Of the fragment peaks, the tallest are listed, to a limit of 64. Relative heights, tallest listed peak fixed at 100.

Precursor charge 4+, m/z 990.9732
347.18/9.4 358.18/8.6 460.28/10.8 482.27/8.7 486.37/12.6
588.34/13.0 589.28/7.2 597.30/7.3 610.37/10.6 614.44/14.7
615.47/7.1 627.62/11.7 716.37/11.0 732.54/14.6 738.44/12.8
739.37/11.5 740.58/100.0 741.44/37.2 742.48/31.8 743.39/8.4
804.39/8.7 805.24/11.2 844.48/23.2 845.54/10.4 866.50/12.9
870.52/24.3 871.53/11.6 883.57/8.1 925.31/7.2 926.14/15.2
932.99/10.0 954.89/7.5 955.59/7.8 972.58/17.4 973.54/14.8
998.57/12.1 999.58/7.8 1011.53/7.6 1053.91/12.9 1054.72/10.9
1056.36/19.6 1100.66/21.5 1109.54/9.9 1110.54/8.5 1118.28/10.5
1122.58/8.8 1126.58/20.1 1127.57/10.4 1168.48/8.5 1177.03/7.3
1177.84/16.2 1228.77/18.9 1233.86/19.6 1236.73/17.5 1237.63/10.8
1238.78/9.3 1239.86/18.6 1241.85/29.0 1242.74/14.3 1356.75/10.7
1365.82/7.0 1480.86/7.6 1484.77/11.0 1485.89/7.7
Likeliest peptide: FQALQQQQQQQQNQQQQN[+0.9840]QQPQQQQQQQQNPK (speculative); else FQALQQQQQQQQNQQQQ[+0.9840]NQQPQQQQQQQQNPK (speculative); else FQALQQQQQQQQNQQQ[+0.9840]QNQQPQQQQQQQQNPK (speculative); else FQALQQQQQQQQ[+0.9840]NQQQQNQQPQQQQQQQQNPK (speculative)
These differ only in where the modification sits.
Peak labels under the best match:
ion	m/z
y3	358.18
y4	486.37
y5	614.44
y6	742.48
y7	870.52
y8	998.57
y9	1126.58
y12 2+	740.58
y15 2+	926.14
y18 2+	1118.28
b3	347.18
b4	460.28
b5	588.34
b6	716.37
b7	844.48
b8	972.58
b9	1100.66
b10	1228.77
b11	1356.75
b12	1484.77
b17 2+	1056.36
b19 2+	1177.84
b20 2+	1241.85
y5-NH3	597.30
y10-H2O	1236.73
y11-NH3	1365.82
b8-NH3	955.59
y5 M+1	615.47
y6 M+1	743.39
b7 M+1	845.54
y7 M+1	871.53
y8 M+1	999.58
y9 M+1	1127.57
b12 M+1	1485.89

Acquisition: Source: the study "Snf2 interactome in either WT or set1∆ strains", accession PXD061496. Source organism: Saccharomyces cerevisiae. The study asks whether the histone H3K4 methyltransferase complex SET1C/COMPASS interacts with and methylates the SWI/SNF remodeler subunit Snf2 in vivo. GFP-tagged Snf2 was affinity-purified with GFP nanobodies from wild-type and set1 deletion yeast strains (three biological replicates each, plus untagged controls), and co-purifying proteins and modifications were identified by LC-MS/MS. Conditions of this sample: material: Snf2-GFP affinity purification; extract: GFP nanobody pull-down, in-gel trypsin digest. Cleaved with trypsin. Instrument for these spectra: Orbitrap Fusion. Fragments were measured at unit resolution, so match them within 0.5 m/z.